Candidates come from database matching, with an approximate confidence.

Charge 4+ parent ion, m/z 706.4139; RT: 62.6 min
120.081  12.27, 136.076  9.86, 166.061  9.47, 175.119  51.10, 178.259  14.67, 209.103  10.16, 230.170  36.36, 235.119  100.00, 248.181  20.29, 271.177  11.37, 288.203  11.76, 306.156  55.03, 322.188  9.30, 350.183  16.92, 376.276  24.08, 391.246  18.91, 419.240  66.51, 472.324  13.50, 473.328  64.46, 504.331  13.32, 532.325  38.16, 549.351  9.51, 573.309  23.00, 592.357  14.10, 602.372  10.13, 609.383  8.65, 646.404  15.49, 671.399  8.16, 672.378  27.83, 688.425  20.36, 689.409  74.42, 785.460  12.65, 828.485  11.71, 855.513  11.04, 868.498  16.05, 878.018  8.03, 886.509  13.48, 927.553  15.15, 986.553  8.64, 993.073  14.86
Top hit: [TMT6plex]-DLDVITIPSK[TMT6plex]DVVMVHEPK[TMT6plex] [0.99]
Mods: a TMT 6/10/11-plex tag on the N-terminus, a TMT 6/10/11-plex tag on K10 and a TMT 6/10/11-plex tag on K19
Theoretical neutral mass: 2821.6232 Da
Precursor mass error: +1.2 ppm
Matched intensity: 31%
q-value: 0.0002
Observed mass: 2821.626 Da
Interpreted peaks: 473.328: y2, 230.170: intact tag, 672.378: b4, 376.276: y1, 573.309: b3, 868.498: b6-H2O, 927.553: b13^2, 993.073: b14^2, 886.509: b6, 785.460: b5, 828.485: b11^2, 855.513: int. PSK[TMT6plex]DVV, 602.372: y3, 878.018: b12^2

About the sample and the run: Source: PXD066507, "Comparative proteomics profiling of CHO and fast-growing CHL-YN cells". Taxon: Cricetulus griseus. The sample: tmt channels: CHO-K1-IgG cells, CHL-YN-IgG cells, lung tissue (triplicates); fraction: 12. The peptides come from proteins digested with trypsin. The instrument in this experiment was Orbitrap Fusion Lumos; ions were fragmented by HCD.